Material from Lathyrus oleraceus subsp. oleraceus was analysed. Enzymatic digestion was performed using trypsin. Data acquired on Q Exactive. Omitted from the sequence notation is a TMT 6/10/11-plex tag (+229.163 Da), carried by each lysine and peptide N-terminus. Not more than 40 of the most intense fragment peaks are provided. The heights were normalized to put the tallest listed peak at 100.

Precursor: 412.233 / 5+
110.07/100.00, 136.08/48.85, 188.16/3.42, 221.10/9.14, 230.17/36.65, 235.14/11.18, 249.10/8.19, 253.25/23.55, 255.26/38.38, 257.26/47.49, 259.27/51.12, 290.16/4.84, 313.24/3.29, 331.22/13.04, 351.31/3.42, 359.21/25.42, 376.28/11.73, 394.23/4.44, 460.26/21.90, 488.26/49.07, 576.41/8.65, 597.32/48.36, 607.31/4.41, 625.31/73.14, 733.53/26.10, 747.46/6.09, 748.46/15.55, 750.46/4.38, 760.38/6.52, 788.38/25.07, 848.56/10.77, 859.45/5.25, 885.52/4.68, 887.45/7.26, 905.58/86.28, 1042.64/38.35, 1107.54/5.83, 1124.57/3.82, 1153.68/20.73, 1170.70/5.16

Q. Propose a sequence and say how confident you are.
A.
1) EEHYVQHGDKK: very strong, 99%

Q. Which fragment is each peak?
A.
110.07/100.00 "Imm-H", 136.08/48.85 "Imm-Y", 188.16/3.42 "?", 221.10/9.14 "?", 230.17/36.65 "cleaved tag", 235.14/11.18 "?", 249.10/8.19 "?", 253.25/23.55 "?", 255.26/38.38 "?", 257.26/47.49 "?", 259.27/51.12 "?", 290.16/4.84 "?", 313.24/3.29 "?", 331.22/13.04 "a1", 351.31/3.42 "?", 359.21/25.42 "b1", 376.28/11.73 "y1", 394.23/4.44 "?", 460.26/21.90 "a2", 488.26/49.07 "b2", 576.41/8.65 "?", 597.32/48.36 "a3", 607.31/4.41 "b3-H2O", 625.31/73.14 "b3", 733.53/26.10 "y2", 747.46/6.09 "?", 748.46/15.55 "?", 750.46/4.38 "?", 760.38/6.52 "a4", 788.38/25.07 "b4", 848.56/10.77 "y3", 859.45/5.25 "a5", 885.52/4.68 "?", 887.45/7.26 "b5", 905.58/86.28 "y4", 1042.64/38.35 "y5", 1107.54/5.83 "?", 1124.57/3.82 "?", 1153.68/20.73 "y6-NH3", 1170.70/5.16 "y6"

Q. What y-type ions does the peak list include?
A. y1, y2, y3, y4, y5 and y6.

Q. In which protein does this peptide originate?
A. Dehydrin (KIW84_011009, A0A9D4YMF5, Pisum sativum), residues 113 to 123.

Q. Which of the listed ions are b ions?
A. b1, b2, b3, b4 and b5.